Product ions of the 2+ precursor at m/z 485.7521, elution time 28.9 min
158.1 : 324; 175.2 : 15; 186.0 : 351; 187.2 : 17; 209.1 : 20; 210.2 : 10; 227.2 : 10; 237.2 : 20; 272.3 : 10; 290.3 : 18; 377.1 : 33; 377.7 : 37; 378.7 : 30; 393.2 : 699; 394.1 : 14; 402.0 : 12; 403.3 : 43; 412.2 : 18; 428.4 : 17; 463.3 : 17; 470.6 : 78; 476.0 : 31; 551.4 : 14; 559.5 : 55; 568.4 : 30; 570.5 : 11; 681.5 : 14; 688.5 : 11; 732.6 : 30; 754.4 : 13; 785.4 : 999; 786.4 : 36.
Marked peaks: y3 +IDR 403.3, y5 +GV 559.5, y7 +PE 785.4, y7++ 393.2, b2 +[Carbamidomethyl]-GA 186.0, b6 568.4, a2 158.1, y7 13C 786.4
Candidate peptides:
- [Carbamidomethyl]-GAPEGVIDR (strong)
Mods: carbamidomethylation on the N-terminus | Explained intensity: 83% | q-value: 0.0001 | Neutral mass: 969.490 Da | Residues whose order the peaks leave open: G1-A2, P3-E4, G5-V6, I7-R9

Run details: The sample was taken from Mus musculus. The sample: strain: C57BL/6J; material: soleus muscle; treatment: spaceflight. Protease used: trypsin. Analysis was carried out on LTQ Orbitrap Elite. Expect fragment mass errors of up to 0.5 m/z.